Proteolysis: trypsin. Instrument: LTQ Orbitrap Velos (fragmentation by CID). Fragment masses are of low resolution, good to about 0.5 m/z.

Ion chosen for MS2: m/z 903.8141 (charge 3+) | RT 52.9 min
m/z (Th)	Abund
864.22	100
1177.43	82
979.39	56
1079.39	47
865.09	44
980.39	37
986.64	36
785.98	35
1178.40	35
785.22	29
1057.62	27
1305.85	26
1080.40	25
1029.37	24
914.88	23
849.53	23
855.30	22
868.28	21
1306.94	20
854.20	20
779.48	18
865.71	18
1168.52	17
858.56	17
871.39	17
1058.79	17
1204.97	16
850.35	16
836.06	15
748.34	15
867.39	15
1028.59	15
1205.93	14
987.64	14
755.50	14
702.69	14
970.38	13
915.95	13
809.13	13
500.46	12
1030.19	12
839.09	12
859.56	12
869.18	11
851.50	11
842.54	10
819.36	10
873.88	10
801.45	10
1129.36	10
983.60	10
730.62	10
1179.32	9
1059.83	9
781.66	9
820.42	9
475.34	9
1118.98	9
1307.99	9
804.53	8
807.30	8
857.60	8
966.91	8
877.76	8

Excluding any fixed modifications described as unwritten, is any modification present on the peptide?
No modification to report.

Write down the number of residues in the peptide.
Its length is 26 residues.

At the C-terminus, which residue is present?
Arginine, i.e. R.

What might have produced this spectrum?
VSVAPVTVETPPEPGATAFRLDTAQR
Probability correct: 99%

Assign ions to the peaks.
| m/z | ion |
|---|---|
| 864.22 | y16++ or b9-H2O+ |
| 1177.43 | b12+ or y22++ |
| 979.39 | y18++ |
| 1079.39 | y20++ |
| 1305.85 | y25++ |
| 1028.59 | y19++ |
| 702.69 | y13++ or b14++ |

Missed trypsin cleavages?
Missed cleavage count: 1; located after R20.